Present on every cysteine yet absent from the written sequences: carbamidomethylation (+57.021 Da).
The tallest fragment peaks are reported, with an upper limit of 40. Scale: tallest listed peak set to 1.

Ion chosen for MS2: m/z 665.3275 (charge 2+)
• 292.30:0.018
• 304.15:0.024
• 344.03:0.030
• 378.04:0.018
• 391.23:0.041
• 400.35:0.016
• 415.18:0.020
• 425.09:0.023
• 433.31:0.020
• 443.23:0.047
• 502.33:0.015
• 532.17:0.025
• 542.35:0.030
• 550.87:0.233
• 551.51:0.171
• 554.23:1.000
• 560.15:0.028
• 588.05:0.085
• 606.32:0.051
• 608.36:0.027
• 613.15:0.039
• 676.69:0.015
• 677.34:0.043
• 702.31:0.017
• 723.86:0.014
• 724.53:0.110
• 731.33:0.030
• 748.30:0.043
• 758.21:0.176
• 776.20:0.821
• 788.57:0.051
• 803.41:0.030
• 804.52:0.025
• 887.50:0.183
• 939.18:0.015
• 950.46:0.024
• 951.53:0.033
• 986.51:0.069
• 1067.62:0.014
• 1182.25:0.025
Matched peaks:
y5	554.23
y7 +AV	724.53
y8 +Y	887.50
y9 +V	986.51
b3 +EDV	344.03
b4 +V	443.23
b5 +Y	606.32
b6 +A	677.34
b7 +V	776.20
b4-H2O	425.09
Best hit: EDVVYAVPGHPF (0.99)
Monoisotopic mass: 1328.6401 Da; Mass error: +0.3 ppm; From protein: Uncharacterized protein YabN (yabN, P37556); Residues: 83-94; Taxon: Bacillus subtilis; Precursor neutral mass: 1328.640 Da; Cleavage: one end was not made by the enzyme

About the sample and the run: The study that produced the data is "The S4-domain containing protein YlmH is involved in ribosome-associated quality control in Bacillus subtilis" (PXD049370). This one is from Bacillus subtilis subsp. subtilis str. 168. Experimental condition: strain: 168; material: cells; medium: LB; extract: anti-FLAG affinity pull-down, in-gel tryptic digest. Digestion was done with trypsin. Mass spectrometer: Q Exactive Plus. Fragment tolerance: 0.5 m/z.